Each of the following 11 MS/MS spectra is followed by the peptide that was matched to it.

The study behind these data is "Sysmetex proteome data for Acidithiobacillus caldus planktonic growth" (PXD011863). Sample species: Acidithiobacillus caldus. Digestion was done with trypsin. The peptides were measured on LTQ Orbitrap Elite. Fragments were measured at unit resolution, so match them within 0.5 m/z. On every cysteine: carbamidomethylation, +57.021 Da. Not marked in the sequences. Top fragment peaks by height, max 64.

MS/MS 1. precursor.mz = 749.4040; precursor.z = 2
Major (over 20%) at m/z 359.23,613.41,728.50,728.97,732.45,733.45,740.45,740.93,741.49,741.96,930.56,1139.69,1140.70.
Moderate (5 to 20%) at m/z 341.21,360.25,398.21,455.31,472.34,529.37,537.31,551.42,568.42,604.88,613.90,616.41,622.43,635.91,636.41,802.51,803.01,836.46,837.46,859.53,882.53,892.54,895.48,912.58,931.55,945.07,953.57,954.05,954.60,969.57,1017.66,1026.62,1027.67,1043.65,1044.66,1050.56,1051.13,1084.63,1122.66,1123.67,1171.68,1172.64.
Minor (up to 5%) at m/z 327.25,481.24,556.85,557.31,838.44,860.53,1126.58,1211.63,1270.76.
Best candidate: NIVGAIANESGLPSR
Confidence in the match: 99%
Modified residues: none
Calculated monoisotopic mass: 1496.7947 Da
Explained intensity: 47%
Species: Acidithiobacillus caldus
Interpreted peaks: y3 359.23, y4 472.34, y5 529.37, y6 616.41, y8 859.53, y9 930.56, y10 1043.65, y12 1171.68, y13 1270.76, y13 2+ 635.91, b3 327.25, b6 568.42, b9 882.53, b10 969.57, b11 1026.62, b12 1139.69, y3-H2O 341.21, y9-H2O 912.58, b6-NH3 551.42, b7-NH3 622.43, b12-NH3 1122.66, precursor-H2O 2+ 740.45, y3 13C 360.25, y8 13C 860.53, y9 13C 931.55, b11 13C 1027.67, y10 13C 1044.66, b12-NH3 13C 1123.67, b12 13C 1140.70, y12 13C 1172.64

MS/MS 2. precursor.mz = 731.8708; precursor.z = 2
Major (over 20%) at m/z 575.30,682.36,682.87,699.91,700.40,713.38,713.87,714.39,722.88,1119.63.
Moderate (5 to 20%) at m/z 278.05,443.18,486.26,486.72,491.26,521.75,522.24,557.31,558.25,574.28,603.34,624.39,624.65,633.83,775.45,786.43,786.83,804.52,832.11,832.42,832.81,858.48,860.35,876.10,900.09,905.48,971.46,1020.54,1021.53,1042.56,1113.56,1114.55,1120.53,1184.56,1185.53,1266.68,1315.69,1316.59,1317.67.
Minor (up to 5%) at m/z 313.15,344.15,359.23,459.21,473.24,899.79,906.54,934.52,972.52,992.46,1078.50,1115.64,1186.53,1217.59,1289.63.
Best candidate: VPM(ox)VDTSNPFIAR
Confidence in the match: 99%
Modified residues: oxidation on M3
Calculated monoisotopic mass: 1461.7286 Da
Explained intensity: 35%
Species: Acidithiobacillus caldus
Interpreted peaks: y3 359.23, y5 603.34, y7 804.52, y8 905.48, y9 1020.54, y10 1119.63, y11 1266.68, y11 2+ 633.83, y12 2+ 682.36, b3 344.15, b4 443.18, b8 860.35, b11 1217.59, y6-NH3 700.40, y7-H2O 786.43, a8 832.42, precursor-H2O 2+ 722.88, y8 13C 906.54, y9 13C 1021.53, y10 13C 1120.53

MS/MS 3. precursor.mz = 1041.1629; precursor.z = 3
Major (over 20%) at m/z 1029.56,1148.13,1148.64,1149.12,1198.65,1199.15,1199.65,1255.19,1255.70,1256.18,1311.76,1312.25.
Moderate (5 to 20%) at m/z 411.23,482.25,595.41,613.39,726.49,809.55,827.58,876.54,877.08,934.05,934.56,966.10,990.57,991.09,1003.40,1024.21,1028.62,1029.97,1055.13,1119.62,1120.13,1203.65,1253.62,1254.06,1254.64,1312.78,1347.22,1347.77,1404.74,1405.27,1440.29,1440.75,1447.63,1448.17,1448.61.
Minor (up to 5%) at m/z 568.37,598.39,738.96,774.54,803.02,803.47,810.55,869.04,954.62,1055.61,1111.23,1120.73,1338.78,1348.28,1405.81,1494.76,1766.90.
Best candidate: ELADALLTGEELDFGAASDGDGDRNMILGR
Confidence in the match: 99%
Modified residues: none
Calculated monoisotopic mass: 3120.4670 Da
Explained intensity: 46%
Interpreted peaks: y11 1203.65, y14 2+ 738.96, y15 2+ 774.54, y16 2+ 803.02, y17 2+ 876.54, y18 2+ 934.05, y19 2+ 990.57, y20 2+ 1055.13, y21 2+ 1119.62, y22 2+ 1148.13, y23 2+ 1198.65, y24 2+ 1255.19, y25 2+ 1311.76, y26 2+ 1347.22, y27 2+ 1404.74, y28 2+ 1440.29, b6 613.39, b7 726.49, b8 827.58, b12 1255.70, b4-H2O 411.23, b5-H2O 482.25, b6-H2O 595.41, b8-H2O 809.55, b8-H2O 13C 810.55

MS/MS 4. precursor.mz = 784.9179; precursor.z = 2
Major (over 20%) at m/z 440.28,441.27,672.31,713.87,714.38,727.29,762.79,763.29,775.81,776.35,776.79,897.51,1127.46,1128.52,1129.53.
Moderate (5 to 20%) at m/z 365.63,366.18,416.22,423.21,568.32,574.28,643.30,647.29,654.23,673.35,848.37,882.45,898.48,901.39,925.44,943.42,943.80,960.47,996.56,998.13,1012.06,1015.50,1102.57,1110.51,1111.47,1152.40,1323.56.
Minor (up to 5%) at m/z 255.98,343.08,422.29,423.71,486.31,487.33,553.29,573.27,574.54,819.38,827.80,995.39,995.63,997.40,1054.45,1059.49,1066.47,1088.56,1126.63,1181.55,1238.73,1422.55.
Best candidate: ALADSDVPLIADGGVR
Confidence in the match: 98%
Modified residues: none
Calculated monoisotopic mass: 1567.8206 Da
Explained intensity: 34%
Species: Acidithiobacillus caldus
Interpreted peaks: y6 574.28, y9 897.51, y10 996.56, b6 573.27, b7 672.31, b9 882.45, b10 995.63, b11 1066.47, b13 1238.73, y5-NH3 486.31, b5-H2O 440.28, b7-H2O 654.23, a4 343.08, precursor-H2O 2+ 775.81, b7 13C 673.35, y9 13C 898.48, y10 13C 997.40

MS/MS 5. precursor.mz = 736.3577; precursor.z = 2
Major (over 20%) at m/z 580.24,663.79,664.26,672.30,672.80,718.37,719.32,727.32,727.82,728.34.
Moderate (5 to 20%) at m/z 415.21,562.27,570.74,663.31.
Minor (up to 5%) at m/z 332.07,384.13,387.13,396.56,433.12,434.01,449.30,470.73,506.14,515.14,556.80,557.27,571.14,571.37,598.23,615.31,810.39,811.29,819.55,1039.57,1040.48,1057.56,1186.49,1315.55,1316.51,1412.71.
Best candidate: REETHRMAEANK
Confidence in the match: 99%
Modified residues: none
Calculated monoisotopic mass: 1470.6998 Da
Explained intensity: 32%
Species: Acidithiobacillus caldus
Interpreted peaks: y6 663.31, y9 1057.56, b3 415.21, b9 2+ 570.74, b11 2+ 663.79, y9-H2O 1039.57, y9-NH3 1040.48, precursor-H2O 2+ 727.82, precursor-NH3 2+ 728.34

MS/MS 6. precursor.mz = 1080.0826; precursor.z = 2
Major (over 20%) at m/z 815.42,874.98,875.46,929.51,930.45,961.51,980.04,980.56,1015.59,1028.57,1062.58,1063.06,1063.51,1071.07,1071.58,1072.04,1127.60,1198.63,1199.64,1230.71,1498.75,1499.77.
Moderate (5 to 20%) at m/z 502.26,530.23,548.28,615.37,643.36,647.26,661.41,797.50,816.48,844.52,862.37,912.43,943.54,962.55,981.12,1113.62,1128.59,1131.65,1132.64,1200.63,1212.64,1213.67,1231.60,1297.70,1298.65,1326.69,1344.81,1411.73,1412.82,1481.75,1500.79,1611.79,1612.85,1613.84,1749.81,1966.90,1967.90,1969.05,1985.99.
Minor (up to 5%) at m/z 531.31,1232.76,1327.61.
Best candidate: EAPIHISNVAVVNPATGKADR
Confidence in the match: 99%
Modified residues: none
Calculated monoisotopic mass: 2158.1495 Da
Explained intensity: 69%
Species: Acidithiobacillus caldus
Interpreted peaks: y6 647.26, y8 815.42, y9 929.51, y10 1028.57, y11 1127.60, y12 1198.63, y13 1297.70, y14 1411.73, y15 1498.75, y16 1611.79, y17 2+ 874.98, y19 2+ 980.04, b5 548.28, b6 661.41, b8 862.37, b9 961.51, b11 1131.65, b12 1230.71, b13 1344.81, b16 1613.84, y9-NH3 912.43, y15-NH3 1481.75, b5-H2O 530.23, b6-H2O 643.36, b8-H2O 844.52, b9-H2O 943.54, b11-H2O 1113.62, b12-H2O 1212.64, b12-NH3 1213.67, b13-H2O 1326.69, y20 2+ or b10-NH3 1015.59, precursor-H2O 2+ 1071.07, b5-H2O 13C 531.31, y8 13C 816.48, y9 13C 930.45, b9 13C 962.55, y11 13C 1128.59, b11 13C 1132.64, y12 13C 1199.64, b12 13C 1231.60, y13 13C 1298.65, y14 13C 1412.82, y15 13C 1499.77, y16 13C 1612.85

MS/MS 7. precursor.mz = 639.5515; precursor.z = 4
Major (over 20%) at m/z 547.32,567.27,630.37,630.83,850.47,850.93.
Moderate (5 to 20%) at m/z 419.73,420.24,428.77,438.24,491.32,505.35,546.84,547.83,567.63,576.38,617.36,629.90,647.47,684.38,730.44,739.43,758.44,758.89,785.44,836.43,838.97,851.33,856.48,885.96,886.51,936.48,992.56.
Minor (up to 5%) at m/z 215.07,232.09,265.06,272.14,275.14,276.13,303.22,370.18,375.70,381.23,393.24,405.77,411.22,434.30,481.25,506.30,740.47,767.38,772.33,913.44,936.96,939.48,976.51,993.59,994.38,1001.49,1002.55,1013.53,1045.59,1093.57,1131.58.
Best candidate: GHYLNVTAPSPEEM(ox)YERAEFAK
Confidence in the match: 90%
Modified residues: oxidation on M14
Calculated monoisotopic mass: 2554.1798 Da
Explained intensity: 34%
Species: Acidithiobacillus caldus
Interpreted peaks: y7 850.47, y8 1013.53, y12 2+ 758.44, y14 3+ 567.63, y15 2+ 885.96, b6 684.38, b7 785.44, b7 2+ 393.24, b8 856.48, b8 2+ 428.77, y5-H2O 547.32, b7-H2O 767.38

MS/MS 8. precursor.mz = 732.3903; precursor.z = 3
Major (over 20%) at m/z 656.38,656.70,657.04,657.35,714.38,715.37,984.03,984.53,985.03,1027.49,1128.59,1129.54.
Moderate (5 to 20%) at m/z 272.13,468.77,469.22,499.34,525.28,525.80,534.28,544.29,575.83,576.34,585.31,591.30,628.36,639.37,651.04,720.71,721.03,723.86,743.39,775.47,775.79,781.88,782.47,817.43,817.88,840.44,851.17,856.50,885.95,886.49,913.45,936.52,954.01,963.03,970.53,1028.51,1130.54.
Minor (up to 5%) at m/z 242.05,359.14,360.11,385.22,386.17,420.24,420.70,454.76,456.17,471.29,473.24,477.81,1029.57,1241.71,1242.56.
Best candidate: EVPVHALAHITGGGLDENLPR
Confidence in the match: 99%
Modified residues: none
Calculated monoisotopic mass: 2194.1495 Da
Explained intensity: 47%
Species: Acidithiobacillus caldus
Interpreted peaks: y2 272.13, y3 385.22, y4 499.34, y5 628.36, y6 743.39, y7 856.50, y8 913.45, y9 970.53, y10 1027.49, y11 1128.59, y12 1241.71, y15 2+ 781.88, y17 2+ 885.95, y17 3+ 591.30, y19 2+ 984.03, y19 3+ 656.70, b9 2+ 477.81, b5-H2O 544.29, b9-H2O 936.52, b10-H2O 2+ 525.28, b11-H2O 2+ 575.83, b16-H2O 2+ 775.47, b10 2+ or a5 534.28, b8 or y16 2+ 817.43, y10 13C 1028.51, y11 13C 1129.54, y12 13C 1242.56

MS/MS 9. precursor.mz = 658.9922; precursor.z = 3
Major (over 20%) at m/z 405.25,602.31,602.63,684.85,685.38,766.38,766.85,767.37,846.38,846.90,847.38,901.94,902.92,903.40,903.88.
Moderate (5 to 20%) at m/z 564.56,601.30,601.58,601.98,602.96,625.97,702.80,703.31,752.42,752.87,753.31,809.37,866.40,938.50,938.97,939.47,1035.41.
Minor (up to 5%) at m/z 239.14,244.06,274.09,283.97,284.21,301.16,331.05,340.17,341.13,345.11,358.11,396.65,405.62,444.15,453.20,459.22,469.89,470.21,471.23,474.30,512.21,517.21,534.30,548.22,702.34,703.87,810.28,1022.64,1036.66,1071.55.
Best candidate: VALCYGQMNEPPGNRLR
Confidence in the match: 90%
Modified residues: only the fixed ones
Calculated monoisotopic mass: 1973.9564 Da
Explained intensity: 40%
Species: Acidithiobacillus caldus
Interpreted peaks: y7 809.37, y7 2+ 405.25, y12 2+ 684.85, y14 2+ 846.38, y15 2+ 902.92, y15 3+ 602.31, b3 284.21, b8-H2O 2+ 453.20, y13 2+ or b14 2+ 766.38, y8 or y16 2+ 938.50, y7 13C 810.28

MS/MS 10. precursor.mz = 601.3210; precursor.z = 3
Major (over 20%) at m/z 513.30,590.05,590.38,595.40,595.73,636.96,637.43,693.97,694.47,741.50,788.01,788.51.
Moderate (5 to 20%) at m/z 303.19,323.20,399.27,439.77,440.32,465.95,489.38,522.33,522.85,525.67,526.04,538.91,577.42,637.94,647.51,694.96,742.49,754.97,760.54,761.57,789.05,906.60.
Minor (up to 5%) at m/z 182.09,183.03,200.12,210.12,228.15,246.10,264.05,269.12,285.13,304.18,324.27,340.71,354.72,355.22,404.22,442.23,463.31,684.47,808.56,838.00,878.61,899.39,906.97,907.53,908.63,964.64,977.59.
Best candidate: QVGMNPVVVHGGGPQIGR
Confidence in the match: 99%
Modified residues: none
Calculated monoisotopic mass: 1800.9417 Da
Explained intensity: 47%
Species: Acidithiobacillus caldus
Interpreted peaks: y7 684.47, y8 741.50, y9 878.61, y9 2+ 439.77, y10 977.59, y10 2+ 489.38, y11 2+ 538.91, y13 2+ 636.96, y14 2+ 693.97, y16 2+ 788.01, y16 3+ 526.04, b2 228.15, b2-H2O 210.12, b4-NH3 399.27, b5-NH3 513.30, b10-H2O 2+ 522.33, precursor-H2O 3+ 595.40, y8 13C 742.49

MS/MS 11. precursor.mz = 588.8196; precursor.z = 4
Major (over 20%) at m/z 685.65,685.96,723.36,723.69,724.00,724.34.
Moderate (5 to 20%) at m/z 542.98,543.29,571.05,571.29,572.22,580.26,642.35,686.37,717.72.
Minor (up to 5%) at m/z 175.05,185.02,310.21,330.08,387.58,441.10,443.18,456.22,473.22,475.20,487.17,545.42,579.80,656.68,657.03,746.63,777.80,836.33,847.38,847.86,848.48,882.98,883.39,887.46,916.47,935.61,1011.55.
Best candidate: ALLSYLHSSHQDLLDALEAKK
Confidence in the match: 99%
Modified residues: none
Calculated monoisotopic mass: 2351.2485 Da
Explained intensity: 37%
Species: Acidithiobacillus caldus
Interpreted peaks: y4 475.20, y14 2+ 777.80, y17 3+ 656.68, y18 3+ 685.65, y19 3+ 723.69, b2 185.02, b15 2+ 847.38, y5-NH3 571.29, y6-NH3 642.35, y19-H2O 3+ or y19-NH3 3+ 717.72